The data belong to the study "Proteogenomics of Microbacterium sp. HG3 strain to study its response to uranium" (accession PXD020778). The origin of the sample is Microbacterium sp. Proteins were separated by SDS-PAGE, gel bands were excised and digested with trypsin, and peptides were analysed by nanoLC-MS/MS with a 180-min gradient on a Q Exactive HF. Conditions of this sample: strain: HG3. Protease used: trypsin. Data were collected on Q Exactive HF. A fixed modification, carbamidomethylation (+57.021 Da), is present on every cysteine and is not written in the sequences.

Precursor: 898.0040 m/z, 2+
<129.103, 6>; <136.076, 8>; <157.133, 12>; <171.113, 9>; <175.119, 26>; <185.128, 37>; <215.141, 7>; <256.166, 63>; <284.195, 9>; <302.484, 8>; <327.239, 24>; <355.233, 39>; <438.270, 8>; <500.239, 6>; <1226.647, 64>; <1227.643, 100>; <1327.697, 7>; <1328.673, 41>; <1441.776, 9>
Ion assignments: 175.119: y1, 1226.647: y11, 1327.697: y12, 185.128: b2, 256.166: b3, 355.233: b4, 157.133: a2, 327.239: a4, 171.113: int AV, 215.141: int IT, 284.195: int LAV
Putative IDs: {"ALAVITPGTTPELIQDR": "good"}
Molecular formula: C79H135N21O26
Error: +2.6 ppm
Explained intensity: 62%
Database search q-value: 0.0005
Precursor neutral mass: 1793.993 Da